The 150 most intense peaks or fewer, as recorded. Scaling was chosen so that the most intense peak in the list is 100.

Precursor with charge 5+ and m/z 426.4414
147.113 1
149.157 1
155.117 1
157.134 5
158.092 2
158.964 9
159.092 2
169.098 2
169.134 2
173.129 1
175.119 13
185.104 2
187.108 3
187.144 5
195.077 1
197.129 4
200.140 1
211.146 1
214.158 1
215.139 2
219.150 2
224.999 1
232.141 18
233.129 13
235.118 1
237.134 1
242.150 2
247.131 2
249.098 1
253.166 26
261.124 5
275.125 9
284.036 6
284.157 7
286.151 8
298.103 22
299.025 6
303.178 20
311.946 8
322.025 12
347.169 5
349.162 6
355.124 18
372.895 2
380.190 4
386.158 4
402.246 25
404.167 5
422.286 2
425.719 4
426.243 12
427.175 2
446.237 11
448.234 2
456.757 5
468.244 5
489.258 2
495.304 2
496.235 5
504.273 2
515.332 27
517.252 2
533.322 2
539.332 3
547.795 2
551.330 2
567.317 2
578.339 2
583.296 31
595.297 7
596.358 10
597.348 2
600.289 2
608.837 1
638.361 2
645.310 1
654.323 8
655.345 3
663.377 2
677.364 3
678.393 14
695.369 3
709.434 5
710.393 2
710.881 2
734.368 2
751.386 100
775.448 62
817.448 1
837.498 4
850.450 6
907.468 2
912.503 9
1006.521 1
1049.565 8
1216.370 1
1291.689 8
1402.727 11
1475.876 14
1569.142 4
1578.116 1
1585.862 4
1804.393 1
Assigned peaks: 175.119: y1; 303.178: y2; 402.246: y3; 515.332: y4; 678.393: y5; 775.448: y6; 912.503: y7; 456.757: y7²⁺; 1049.565: y8; 1291.689: y10; 817.448: y13²⁺; 495.304: b4; 596.358: b5; 709.434: b6; 837.498: b7; 608.837: b10²⁺; 677.364: b11²⁺; 158.092: y1-NH3; 286.151: y2-NH3; 1402.727: y11-NH3; 578.339: b5-H2O; 380.190: int. IEH; 386.158: int. EHH-H2O; 404.167: int. EHH; 426.243: int. RPAT; 517.252: int. IEHH
Match: (+57.02)-IRPATLQIEHHPYLVQR
Est. probability: 0.40
Other contenders: other, 0.60

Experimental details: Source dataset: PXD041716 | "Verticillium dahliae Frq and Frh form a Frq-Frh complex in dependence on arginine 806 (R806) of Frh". The specimen is from Verticillium dahliae JR2. Mycelia grown 2 days in simulated xylem medium in light; GFP-trap pull-down; chloroform-methanol extraction; trypsin digestion with RapiGest; StageTip cleanup; LC-MS/MS on Q Exactive HF (HCD); MaxQuant/Perseus label-free analysis. Recorded for this sample: strain: JR2; material: mycelium; medium: simulated xylem medium; time: 2 days; extract: GFP pull-down eluate. enzyme=trypsin. The mass spectrometer used for acquisition was Q Exactive HF. Where isotope peaks gave a fragment's charge, it was converted to its singly charged m/z.